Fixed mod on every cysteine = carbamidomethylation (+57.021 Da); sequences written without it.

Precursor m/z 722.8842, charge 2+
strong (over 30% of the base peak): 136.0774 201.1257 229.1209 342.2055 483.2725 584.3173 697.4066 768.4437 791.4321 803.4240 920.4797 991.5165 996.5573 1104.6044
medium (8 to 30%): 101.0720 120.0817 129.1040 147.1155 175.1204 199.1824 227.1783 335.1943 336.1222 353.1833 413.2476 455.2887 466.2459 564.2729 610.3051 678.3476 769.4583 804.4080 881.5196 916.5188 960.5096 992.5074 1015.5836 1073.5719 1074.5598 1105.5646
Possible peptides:
- GDYLDIAITPPNR: 0.99
PTMs: none
Elemental formula: C64H101N17O21
Monoisotopic mass: 1443.7358 Da
Precursor error: +12.5 ppm
Matched intensity: 32%
Cleavages seen: 7 of 12
Precursor neutral mass: 1443.754 Da
Termini: one end was not made by the enzyme
Order not shown by the fragments: G1-Y3, D5-I6, P10-N12
Fragment assignments:
342.2055	internal LDI
136.0774	immonium Y
768.4437	y7
483.2725	y4
697.4066	y6
584.3173	y5
996.5573	y9
336.1222	b3
175.1204	y1
466.2459	y4-NH3

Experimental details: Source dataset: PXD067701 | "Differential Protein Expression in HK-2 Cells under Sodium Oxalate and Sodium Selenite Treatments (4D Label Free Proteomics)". The sample is from Homo sapiens. Conditions of this sample: strain: HK-2; material: cells. enzyme=trypsin. The fragmentation method was HCD, and the measurements were made on Q Exactive.